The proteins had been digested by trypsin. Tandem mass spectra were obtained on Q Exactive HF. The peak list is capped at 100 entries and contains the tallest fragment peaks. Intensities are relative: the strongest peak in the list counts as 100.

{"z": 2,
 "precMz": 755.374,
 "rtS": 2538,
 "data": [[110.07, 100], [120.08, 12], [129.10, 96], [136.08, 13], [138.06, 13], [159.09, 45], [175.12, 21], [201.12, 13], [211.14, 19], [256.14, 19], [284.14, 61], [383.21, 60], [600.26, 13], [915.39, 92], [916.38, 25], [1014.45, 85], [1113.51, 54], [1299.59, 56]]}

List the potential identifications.
IPWVVSNNQHC[Carbamidomethyl]R
Certainty: firm
Alternatives: none found

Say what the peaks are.
175.12: y1 +R | 600.26: y4 +QHC[Carbamidomethyl] | 915.39: y7 +SNN | 1014.45: y8 +V | 1113.51: y9 +V | 1299.59: y10 +W | 211.14: b2 +IP | 256.14: int PW-CO | 284.14: int PW | 383.21: int PWV | 110.07: imm. H | 159.09: imm. W

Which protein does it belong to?
Uncharacterized protein (DPMN_039097, A0A9D4RP99), residues 83 to 94.

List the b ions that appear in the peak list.
b2.